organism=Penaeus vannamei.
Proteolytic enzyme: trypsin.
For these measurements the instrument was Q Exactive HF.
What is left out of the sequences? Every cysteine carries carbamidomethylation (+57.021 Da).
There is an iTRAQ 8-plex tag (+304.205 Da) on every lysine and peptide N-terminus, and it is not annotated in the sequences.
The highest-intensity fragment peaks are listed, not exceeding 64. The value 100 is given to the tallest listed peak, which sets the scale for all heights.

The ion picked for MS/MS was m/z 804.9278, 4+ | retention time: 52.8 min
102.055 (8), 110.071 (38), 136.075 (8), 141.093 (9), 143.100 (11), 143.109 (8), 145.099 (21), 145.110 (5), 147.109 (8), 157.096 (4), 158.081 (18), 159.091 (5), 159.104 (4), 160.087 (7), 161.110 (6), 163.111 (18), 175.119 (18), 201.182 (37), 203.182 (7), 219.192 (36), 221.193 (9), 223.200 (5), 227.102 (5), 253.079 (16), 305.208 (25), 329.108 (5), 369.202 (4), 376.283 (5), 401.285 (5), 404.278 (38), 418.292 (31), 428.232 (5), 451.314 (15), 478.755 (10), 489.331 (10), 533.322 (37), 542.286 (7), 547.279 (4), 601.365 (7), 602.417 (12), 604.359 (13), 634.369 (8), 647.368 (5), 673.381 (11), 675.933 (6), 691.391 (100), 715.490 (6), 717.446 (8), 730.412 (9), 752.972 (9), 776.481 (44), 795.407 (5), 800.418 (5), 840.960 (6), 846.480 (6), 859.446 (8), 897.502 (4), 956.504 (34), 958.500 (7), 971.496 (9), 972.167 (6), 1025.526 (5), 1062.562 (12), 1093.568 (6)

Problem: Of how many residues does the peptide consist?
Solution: 23 amino acid residues.

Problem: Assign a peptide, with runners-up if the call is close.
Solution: LDALESEADKISQDHPEEAELIR (confidence 99%)

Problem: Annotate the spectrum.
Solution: [(102.055, "Imm-E"), (110.071, "Imm-H"), (175.119, "y1"), (401.285, "y3"), (418.292, "b1"), (478.755, "y8^2"), (533.322, "b2"), (547.279, "y9^2"), (601.365, "y5"), (604.359, "b3"), (717.446, "b4"), (730.412, "y6"), (800.418, "precursor-H2O^4"), (840.960, "b10^2"), (846.480, "b5"), (859.446, "y7"), (897.502, "b11^2"), (956.504, "y8"), (1062.562, "b7"), (1093.568, "y9")]

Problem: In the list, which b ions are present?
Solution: b1, b2, b3, b4, b5, b7, b10 and b11.